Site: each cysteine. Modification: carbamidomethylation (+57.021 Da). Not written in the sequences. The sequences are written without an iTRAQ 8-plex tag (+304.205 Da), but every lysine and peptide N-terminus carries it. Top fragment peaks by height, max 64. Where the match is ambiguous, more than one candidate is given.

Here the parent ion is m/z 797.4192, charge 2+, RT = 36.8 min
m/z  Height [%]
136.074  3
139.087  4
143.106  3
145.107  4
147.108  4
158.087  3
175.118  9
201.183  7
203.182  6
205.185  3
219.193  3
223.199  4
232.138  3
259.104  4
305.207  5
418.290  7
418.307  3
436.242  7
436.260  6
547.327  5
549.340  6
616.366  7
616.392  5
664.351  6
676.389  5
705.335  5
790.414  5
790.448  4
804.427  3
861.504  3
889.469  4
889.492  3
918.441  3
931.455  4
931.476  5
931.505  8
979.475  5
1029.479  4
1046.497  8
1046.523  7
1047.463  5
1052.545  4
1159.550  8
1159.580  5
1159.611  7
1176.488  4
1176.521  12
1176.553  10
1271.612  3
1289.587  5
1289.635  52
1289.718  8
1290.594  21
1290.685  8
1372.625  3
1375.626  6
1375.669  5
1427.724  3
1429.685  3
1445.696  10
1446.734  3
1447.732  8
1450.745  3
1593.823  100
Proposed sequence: LEENVYYFGR 90%
Chemical formula: C67[13C]7H108N17[15N]O21
Monoisotopic mass: 1592.8142 Da
Backbone bonds with an ion: 8 of 9
Species: Felis catus
Precursor neutral mass: 1592.824 Da
Residues whose order the peaks leave open: Y7-F8
Matched peaks: 1176.521 -> y9, 175.118 -> y1, 418.290 -> b1, 790.414 -> b4, 705.335 -> y5, 676.389 -> b3, 1047.463 -> y8, 547.327 -> b2, 1052.545 -> b6, 1029.479 -> y8-H2O, 136.074 -> immonium Y, 232.138 -> y2, 918.441 -> y7, 889.492 -> b5

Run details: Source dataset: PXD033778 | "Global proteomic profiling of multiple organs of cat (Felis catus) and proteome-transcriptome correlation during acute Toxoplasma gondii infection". The sample comes from Felis catus. The digestion used trypsin. The experiment used TripleTOF 5600 as its mass spectrometer.